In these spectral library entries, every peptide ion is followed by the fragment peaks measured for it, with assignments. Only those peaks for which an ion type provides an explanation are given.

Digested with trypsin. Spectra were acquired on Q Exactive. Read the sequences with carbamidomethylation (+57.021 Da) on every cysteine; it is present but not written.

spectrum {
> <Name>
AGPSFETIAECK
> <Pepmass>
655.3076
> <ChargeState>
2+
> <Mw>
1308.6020
#Mass	int [%]	ion
290.114	11.8	y2-NH3
307.143	98.7	y2
332.159	12.2	internal PSF
418.175	32.7	y3-H2O
436.185	23.3	y3
507.221	91.0	y4
721.354	53.2	y6
850.395	100.0	y7
997.464	21.1	y8
1084.494	36.9	y9
}
Reliability: confident

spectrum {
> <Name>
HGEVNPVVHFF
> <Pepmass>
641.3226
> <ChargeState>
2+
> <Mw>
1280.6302
#Mass	int [%]	ion
169.133	7.7	internal PV-CO
195.088	27.3	b2
197.128	5.0	internal PV
209.140	6.0	internal VH-CO
214.118	3.5	internal VN
237.134	17.2	internal VH
257.139	20.3	internal HF-CO
285.134	37.3	internal HF
306.119	22.5	b3-H2O
311.171	5.8	internal VNP
313.154	10.0	y2
324.129	18.7	b3
384.202	6.0	internal VHF
395.202	7.3	a4
400.179	3.4	internal GEVN
410.241	3.6	internal VNPV
423.198	20.4	b4
433.257	5.1	internal PVVH
450.213	23.4	y3
519.231	6.1	b5-H2O
520.213	11.4	b5-NH3
537.241	100.0	b5
549.283	3.9	y4
634.295	19.6	b6
705.366	32.9	a7
715.353	4.1	b7-H2O
716.332	11.2	b7-NH3
733.362	61.4	b7
745.401	4.6	y6
804.435	26.9	a8
814.417	6.0	b8-H2O
815.403	7.0	b8-NH3
832.430	87.6	b8
969.486	12.8	b9
}
Reliability: confident